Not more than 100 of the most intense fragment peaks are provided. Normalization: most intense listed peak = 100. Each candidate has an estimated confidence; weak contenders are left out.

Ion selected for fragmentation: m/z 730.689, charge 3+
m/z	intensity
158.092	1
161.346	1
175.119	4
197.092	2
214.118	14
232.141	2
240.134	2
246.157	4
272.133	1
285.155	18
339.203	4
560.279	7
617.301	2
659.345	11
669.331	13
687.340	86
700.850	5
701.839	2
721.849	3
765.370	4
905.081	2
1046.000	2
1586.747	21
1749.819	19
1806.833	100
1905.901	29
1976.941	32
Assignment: VNAVGYGESRPVAD[+57.0215]NATAEGR
Match confidence: 0.35
Runners-up: VNAVGYGESRPVADNATAE[+57.0215]GR, 0.30
Precursor neutral mass: 2189.045 Da
Peak identities (first sequence): {"y1-17": 158.092, "y1": 175.119, "b2-17": 197.092, "b2": 214.118, "y2": 232.141, "b3": 285.155, "y13^2": 700.850, "y14^2": 765.370, "y20^2": 1046.000, "b15": 1586.747, "y16": 1749.819, "y17": 1806.833, "y18": 1905.901, "y19": 1976.941}

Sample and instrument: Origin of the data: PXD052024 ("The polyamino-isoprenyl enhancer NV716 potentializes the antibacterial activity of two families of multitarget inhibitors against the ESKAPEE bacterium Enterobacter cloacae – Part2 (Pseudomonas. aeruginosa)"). The sample is from Pseudomonas aeruginosa BWHPSA046. Target proteins of the cyclophostin/cyclipostin analog inhibitor probe CyC32yne were captured from a total lysate of Pseudomonas aeruginosa PAO1 by click-chemistry activity-based protein profiling. Probe-treated lysate was compared with a DMSO control lysate by label-free proteomics. Sample conditions: strain: PAO1; material: total cell lysate; extract: streptavidin enrichment of desthiobiotin-clicked proteins. Protease used: trypsin. These spectra were measured on Q Exactive Plus. Fragment peaks have been charge-reduced to 1+ wherever their charge could be determined.